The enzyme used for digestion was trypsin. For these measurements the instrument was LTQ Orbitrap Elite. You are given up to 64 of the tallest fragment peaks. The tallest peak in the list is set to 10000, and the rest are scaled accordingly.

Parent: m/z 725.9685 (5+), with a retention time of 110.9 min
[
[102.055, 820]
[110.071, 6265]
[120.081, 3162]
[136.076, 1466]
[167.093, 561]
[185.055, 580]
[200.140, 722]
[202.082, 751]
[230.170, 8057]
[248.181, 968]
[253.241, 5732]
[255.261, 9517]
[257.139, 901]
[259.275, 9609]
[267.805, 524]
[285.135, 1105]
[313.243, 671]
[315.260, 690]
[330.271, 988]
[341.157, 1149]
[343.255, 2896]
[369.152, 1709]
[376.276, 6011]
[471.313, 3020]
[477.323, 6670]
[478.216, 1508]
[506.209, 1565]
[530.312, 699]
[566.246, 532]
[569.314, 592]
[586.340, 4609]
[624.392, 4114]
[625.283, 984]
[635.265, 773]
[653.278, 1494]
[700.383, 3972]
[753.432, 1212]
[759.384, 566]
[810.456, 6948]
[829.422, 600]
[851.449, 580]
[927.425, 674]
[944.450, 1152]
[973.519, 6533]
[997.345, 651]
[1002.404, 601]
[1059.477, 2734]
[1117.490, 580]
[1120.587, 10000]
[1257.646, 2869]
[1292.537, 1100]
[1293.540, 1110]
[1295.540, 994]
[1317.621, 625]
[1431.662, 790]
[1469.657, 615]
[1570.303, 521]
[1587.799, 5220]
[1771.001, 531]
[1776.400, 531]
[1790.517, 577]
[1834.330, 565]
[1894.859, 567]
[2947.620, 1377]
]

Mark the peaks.
376.276 is y1, 477.323 is y2, 624.392 is y3, 753.432 is y4, 810.456 is y5, 973.519 is y6, 1120.587 is y7, 1257.646 is y8, 343.255 is b1, 471.313 is b2, 586.340 is b3, 700.383 is b4, 829.422 is b5, 944.450 is b6, 1059.477 is b7, 1587.799 is b10, 569.314 is b3-NH3, 927.425 is b6-NH3, 315.260 is a1, 202.082 is int. NS, 257.139 is int. HF-CO, 285.135 is int. HF, 369.152 is int. SSGH, 530.312 is int. DK(tmt)G, 102.055 is imm. E, 110.071 is imm. H, 120.081 is imm. F, 136.076 is imm. Y, 230.170 is whole tag

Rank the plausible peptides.
(tmt)-LQDNEDDK(tmt)GNINSVSSGHHFYGEFTK(tmt) (confident, 99%)